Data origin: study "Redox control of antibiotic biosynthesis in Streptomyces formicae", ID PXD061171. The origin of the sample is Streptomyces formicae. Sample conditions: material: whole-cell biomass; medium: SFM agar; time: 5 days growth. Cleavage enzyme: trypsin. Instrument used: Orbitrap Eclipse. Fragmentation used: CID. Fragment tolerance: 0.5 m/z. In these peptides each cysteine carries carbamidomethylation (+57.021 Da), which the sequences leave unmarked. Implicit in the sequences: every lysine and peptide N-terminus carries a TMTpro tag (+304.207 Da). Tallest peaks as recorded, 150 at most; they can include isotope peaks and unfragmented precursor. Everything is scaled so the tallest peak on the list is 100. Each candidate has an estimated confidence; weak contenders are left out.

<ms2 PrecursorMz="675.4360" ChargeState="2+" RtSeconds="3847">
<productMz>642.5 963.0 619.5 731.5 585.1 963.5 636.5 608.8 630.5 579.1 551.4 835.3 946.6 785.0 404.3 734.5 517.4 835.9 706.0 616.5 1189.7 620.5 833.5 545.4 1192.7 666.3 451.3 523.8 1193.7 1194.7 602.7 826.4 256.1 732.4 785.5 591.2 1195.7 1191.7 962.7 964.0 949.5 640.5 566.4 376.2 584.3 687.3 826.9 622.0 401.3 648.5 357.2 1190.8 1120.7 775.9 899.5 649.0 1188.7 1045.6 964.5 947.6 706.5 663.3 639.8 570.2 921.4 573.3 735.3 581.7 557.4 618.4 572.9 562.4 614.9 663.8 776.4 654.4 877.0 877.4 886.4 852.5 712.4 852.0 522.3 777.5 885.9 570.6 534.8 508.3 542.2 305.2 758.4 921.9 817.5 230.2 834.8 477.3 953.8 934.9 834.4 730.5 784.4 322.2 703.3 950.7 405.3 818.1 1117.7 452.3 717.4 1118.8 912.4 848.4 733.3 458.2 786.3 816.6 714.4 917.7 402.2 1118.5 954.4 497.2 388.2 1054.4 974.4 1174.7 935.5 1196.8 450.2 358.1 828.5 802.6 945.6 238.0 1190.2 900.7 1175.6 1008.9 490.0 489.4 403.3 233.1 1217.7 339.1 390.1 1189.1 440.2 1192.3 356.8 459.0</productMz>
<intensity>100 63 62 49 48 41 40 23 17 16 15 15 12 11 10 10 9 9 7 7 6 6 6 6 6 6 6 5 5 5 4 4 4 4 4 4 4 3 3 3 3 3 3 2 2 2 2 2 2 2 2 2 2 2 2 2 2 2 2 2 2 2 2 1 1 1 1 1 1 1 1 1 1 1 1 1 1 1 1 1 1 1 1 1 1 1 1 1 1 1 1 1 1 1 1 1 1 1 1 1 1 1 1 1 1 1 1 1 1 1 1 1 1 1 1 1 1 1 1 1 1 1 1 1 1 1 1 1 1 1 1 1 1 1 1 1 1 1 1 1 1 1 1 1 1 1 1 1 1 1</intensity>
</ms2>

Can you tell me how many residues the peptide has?
7 residues in total.

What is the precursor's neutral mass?
That works out to 1348.857 Da: (m/z − 1.00728) × 2.

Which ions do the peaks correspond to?
y1 +K	451.3
y3 +PA	619.5
y4 +D	734.5
y5 +V	833.5
y6 +I	946.6
b1 +V	404.3
b2 +I	517.4
b3 +V	616.5
b4 +D	731.5
a1	376.2
b1 iso1	405.3
y1 iso1	452.3
y3 iso1	620.5
b4 iso1	732.4
y4 iso1	735.3
y5 iso1	834.4
y6 iso1	947.6

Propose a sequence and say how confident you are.
- VIVDPAK (99%)